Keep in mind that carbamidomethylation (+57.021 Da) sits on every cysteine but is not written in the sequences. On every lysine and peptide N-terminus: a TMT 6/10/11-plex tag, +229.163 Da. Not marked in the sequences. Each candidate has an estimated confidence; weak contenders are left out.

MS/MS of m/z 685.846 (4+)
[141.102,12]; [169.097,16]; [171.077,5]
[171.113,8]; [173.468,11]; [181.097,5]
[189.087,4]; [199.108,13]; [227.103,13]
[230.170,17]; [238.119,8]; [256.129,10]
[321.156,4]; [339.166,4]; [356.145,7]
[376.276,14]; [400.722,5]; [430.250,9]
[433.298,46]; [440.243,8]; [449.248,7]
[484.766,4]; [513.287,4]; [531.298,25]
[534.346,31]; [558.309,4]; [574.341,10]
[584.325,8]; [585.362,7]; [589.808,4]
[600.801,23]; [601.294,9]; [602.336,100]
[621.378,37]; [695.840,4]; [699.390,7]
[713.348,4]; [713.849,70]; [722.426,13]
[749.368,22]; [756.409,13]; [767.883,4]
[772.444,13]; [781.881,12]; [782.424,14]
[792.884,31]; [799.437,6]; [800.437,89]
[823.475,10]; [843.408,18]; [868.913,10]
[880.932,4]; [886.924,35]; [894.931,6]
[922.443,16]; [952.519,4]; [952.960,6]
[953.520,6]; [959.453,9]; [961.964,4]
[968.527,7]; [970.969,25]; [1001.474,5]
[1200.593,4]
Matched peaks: y1 (376.276); y2 (433.298); y3 (534.346); y4 (621.378); y5 (722.426); y6 (823.475); y7 (952.519); y9++ (589.808); y11++ (713.849); y12++ (749.368); y13++ (792.884); y14++ (843.408); y15++ (886.924); y16++ (922.443); y17++ (970.969); b2 (430.250); b3 (531.298); b4 (602.336); b5 (699.390); b6 (800.437); b8 (968.527); y17-H2O++ (961.964); b3-H2O (513.287); b4-H2O (584.325); b6-H2O (782.424); a4 (574.341); a6 (772.444); int. AP-CO (141.102); int. AP (169.097); int. ST-H2O (171.077); int. PT-CO (171.113); int. PT-H2O (181.097); int. ST (189.087); int. PT (199.108); int. PE (227.103); int. PAS-H2O (238.119); int. PAS (256.129); int. PEE (356.145); whole tag (230.170)
Proposed peptide: AETAPTPASTSAPEPEETTSTGK and a sodium ion in place of a proton (+21.982 Da), position not fixed by the fragments (0.90)
Source protein: Dihydrolipoyllysine-residue acetyltransferase component of pyruvate dehydrogenase complex, mitochondrial (CTHT_0032020, G0S4X6); Location: 145-167; Taxon: Chaetomium thermophilum

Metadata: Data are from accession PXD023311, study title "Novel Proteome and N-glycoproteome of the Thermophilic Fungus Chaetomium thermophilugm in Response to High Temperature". Derived from Thermochaetoides thermophila. Experimental condition: strain: CGMCC 3.17990; material: mycelium; medium: CCM medium; time: 3 days growth; temperature: 30, 50 and 55 °C mixed in one TMT set; fraction: 1. Digest: trypsin. Fragment spectra were generated by HCD and measured on Q Exactive Plus.